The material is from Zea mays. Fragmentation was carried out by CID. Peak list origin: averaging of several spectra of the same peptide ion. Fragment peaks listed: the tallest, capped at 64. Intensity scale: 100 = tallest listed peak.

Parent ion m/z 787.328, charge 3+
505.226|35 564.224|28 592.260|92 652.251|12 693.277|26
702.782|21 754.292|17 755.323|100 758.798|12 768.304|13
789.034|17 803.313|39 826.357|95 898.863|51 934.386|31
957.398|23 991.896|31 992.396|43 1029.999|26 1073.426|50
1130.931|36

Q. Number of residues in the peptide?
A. The peptide is 21 residues long.

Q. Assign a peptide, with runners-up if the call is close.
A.
* VDYDAPGHWC[Carbamidomethyl]TTMAYSADGSR: 0.99

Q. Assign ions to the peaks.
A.
  755.323 y7
  826.357 y8
  592.260 y6
  898.863 y16(2+)
  1073.426 y19(2+)
  992.396 y18(2+) M+1
  803.313 b14(2+)
  1130.931 y20(2+)
  505.226 y5
  991.896 y18(2+)
  934.386 y17(2+)
  564.224 b5
  693.277 b12-18(2+)
  957.398 y9
  754.292 y20(3+)
  758.798 b13-18(2+)